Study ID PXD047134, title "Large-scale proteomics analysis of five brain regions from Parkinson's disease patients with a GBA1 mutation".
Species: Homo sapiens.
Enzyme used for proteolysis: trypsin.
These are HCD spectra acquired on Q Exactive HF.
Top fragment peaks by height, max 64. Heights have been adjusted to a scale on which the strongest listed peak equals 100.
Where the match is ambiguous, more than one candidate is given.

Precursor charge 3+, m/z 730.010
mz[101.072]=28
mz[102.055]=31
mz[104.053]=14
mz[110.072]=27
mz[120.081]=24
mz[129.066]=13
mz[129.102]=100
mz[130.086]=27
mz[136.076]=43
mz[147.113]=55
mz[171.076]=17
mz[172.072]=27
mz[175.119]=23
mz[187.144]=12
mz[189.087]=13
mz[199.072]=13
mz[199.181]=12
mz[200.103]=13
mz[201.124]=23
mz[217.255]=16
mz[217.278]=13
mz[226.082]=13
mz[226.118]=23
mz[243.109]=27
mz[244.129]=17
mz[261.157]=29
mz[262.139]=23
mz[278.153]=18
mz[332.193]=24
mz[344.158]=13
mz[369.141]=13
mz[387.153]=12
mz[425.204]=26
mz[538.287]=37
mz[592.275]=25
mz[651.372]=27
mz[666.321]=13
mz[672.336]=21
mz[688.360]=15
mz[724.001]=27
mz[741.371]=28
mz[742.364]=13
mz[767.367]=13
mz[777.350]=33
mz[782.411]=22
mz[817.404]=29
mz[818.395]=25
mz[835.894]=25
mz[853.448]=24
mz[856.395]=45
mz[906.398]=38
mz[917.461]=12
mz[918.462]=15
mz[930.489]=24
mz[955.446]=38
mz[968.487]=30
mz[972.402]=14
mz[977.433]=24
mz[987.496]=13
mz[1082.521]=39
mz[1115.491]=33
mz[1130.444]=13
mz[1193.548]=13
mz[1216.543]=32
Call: ESTSIHDMNDKLENELANK [99%]
Mods: none
Formula: C89H146N26O36S
Calculated mass: 2187.0114 Da
Explained intensity: 33%
Bonds covered: 9 of 18
From protein: Liprin-alpha-2 (PPFIA2, O75334)
Residues: 353-371
Species: Homo sapiens
Observed mass: 2187.008 Da
Peak assignments: 102.06 -> a1 | 104.05 -> imm M | 110.07 -> imm H | 129.10 -> y1-H2O | 130.09 -> y1-NH3 | 147.11 -> y1 | 189.09 -> a2 | 199.07 -> b2-H2O | 244.13 -> y2-NH3 | 261.16 -> y2 | 332.19 -> y3 | 387.15 -> b4-H2O | 688.36 -> y6 | 724.00 -> precursor-H2O+++ | 767.37 -> y13++ | 817.40 -> y7 | 835.89 -> y14++ | 930.49 -> y8 | 1130.44 -> b10
Apparently also in the isolation window: KGQYDGQEAQNDAMILYDK (3+, m/z 729.67): 262.14 -> y2 | 425.20 -> y3 | 538.29 -> y4 | 592.28 -> b5 | 651.37 -> y5 | 777.35 -> b7 | 782.41 -> y6 | 853.45 -> y7 | 906.40 -> b8 | 977.43 -> b9 | 1082.52 -> y9